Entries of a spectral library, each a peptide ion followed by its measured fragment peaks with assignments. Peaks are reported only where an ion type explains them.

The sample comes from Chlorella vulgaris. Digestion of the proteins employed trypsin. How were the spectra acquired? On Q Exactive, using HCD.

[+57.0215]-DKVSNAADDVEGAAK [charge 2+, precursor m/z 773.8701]
(129.1022 99) (y1-H2O)
(130.0862 12) (y1-NH3)
(145.0605 6) (a1)
(147.1127 20) (y1)
(200.1395 5) (y2-H2O)
(201.1232 4) (y2-NH3)
(202.0828 4) (SN internal)
(218.1498 22) (y2)
(273.1199 4) (SNA internal)
(283.1397 34) (b2-H2O)
(289.1878 7) (y3)
(301.1502 70) (b2)
(346.2080 41) (y4)
(372.2248 5) (a3)
(382.2079 22) (b3-H2O)
(400.2187 48) (b3)
(457.2417 6) (y5-H2O)
(469.2417 5) (b4-H2O)
(475.2508 26) (y5)
(574.3190 20) (y6)
(584.2661 4) (b5-NH3)
(655.3038 5) (b6-NH3)
(672.3315 6) (b6)
(687.8468 9) (y14(2+))
(689.3470 18) (y7)
(764.8668 7) (precursor-H2O(2+))
(765.3660 10) (precursor-H2O(2+) M+1)
(804.3751 21) (y8)
(875.4087 37) (y9)
(946.4437 23) (y10)
(973.4153 7) (b9)
(1060.4862 22) (y11)
(1072.4834 4) (b10)
(1129.5035 5) (y12-H2O)
(1130.5043 6) (y12-NH3)
(1147.5214 100) (y12)
(1246.5908 52) (y13)
Assignment confidence: high

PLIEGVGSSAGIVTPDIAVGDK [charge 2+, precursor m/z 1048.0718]
(102.0551 7) (imm(E))
(129.1022 29) (y1-H2O)
(130.0860 9) (y1-NH3)
(143.1176 11) (GI-CO internal)
(147.1128 28) (y1)
(171.1125 8) (GI internal)
(183.1492 54) (a2)
(211.1440 100) (b2)
(213.0874 8) (PD internal)
(228.1339 21) (AVG internal)
(243.1322 8) (IE internal)
(319.1601 22) (y3)
(324.2278 29) (b3)
(326.1718 8) (PDI internal)
(371.2301 11) (GIVT internal)
(397.2077 19) (PDIA internal)
(418.2278 10) (y4)
(453.2673 28) (b4)
(489.2627 20) (y5)
(510.2919 20) (b5)
(581.3627 25) (a6)
(602.3506 20) (y6)
(609.3589 16) (b6)
(814.4272 67) (y8)
(915.4854 33) (y9)
(1014.5390 30) (y10)
(1184.6367 27) (y12)
(1342.6982 8) (y14)
(1429.7566 8) (y15)
(1486.7775 34) (y16)
(1642.8690 9) (y18)
Assignment confidence: very high

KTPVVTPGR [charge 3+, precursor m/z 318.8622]
(158.0922 11) (y1-NH3)
(165.1002 22) (y3(2+))
(175.1188 61) (y1)
(230.1488 6) (b2)
(232.1400 23) (y2)
(296.1967 20) (PVV internal)
(298.1749 9) (TPV internal)
(310.1748 8) (b3-NH3)
(312.1641 14) (y3-NH3)
(329.1923 100) (y3)
(397.2469 7) (TPVV internal)
(408.2599 11) (b4-H2O)
(426.2704 22) (b4)
(430.2406 26) (y4)
(507.3285 10) (b5-H2O)
(511.2989 7) (y5-H2O)
(529.3109 6) (y5)
Assignment confidence: very high